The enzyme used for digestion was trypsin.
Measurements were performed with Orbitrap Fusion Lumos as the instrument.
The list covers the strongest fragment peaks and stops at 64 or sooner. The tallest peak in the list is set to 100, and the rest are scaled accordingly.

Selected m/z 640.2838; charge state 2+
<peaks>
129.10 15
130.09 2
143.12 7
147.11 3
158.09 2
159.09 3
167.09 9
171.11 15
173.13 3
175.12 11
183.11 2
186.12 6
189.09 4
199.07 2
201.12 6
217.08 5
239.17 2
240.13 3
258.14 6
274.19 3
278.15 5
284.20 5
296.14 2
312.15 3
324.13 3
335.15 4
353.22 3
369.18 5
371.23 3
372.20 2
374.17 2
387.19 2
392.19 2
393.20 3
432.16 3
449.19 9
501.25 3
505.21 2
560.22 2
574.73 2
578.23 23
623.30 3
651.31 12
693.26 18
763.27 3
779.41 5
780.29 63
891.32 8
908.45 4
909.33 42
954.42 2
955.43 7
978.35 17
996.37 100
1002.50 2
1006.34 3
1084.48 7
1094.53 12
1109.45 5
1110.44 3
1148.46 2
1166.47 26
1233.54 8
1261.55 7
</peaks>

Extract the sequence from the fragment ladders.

With m/z 640.2838 and charge 2+, the precursor has a neutral mass of 1278.553 Da.

y ladder, starting at 19.018 for water plus a proton, read from the C-terminus:
y1 175.12: +156.10 = R
y2 335.15: +160.03 = C(+57.02)
y3 449.19: +114.04 = N
y4 578.23: +129.04 = E
y5 693.26: +115.03 = D
y6 780.29: +87.03 = S
y7 909.33: +129.04 = E
y8 996.37: +87.04 = S
y9 1109.45: +113.08 = L/I
y10 1166.47: +57.02 = G
From the last y ion to the intact peptide (MH+): 113.09 = L/I

b ions in order from the N-terminus, measured from a proton (1.007):
b2 171.11: +170.10 = maybe A + V, or G + L/I; order not shown
b3 284.20: +113.09 = L/I
b4 371.23: +87.03 = S

The matching sequence is LGLSESDENC(cam)R, which has a calculated mass of 1278.551 Da. Caveat: nothing in these steps tells L from I.

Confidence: 99%
Fragment matches:
- a2, 143.12
- y1-NH3, 158.09
- b2, 171.11
- int LS-CO, 173.13
- y1, 175.12
- int LS-H2O, 183.11
- int SE-CO, 189.09
- int SE-H2O, 199.07
- int LS, 201.12
- int SE, 217.08
- int GLS-H2O, 240.13
- int GLS, 258.14
- b3, 284.20
- y2, 335.15
- b4-H2O, 353.22
- b4, 371.23
- int GLSE, 387.19
- y3-NH3, 432.16
- y3, 449.19
- y4-H2O, 560.22
- y10-H2O(2+), 574.73
- y4, 578.23
- y5, 693.26
- y6-NH3, 763.27
- y6, 780.29
- y7-H2O, 891.32
- y7, 909.33
- y8-H2O, 978.35
- y8, 996.37
- y9, 1109.45
- y10-H2O, 1148.46
- y10, 1166.47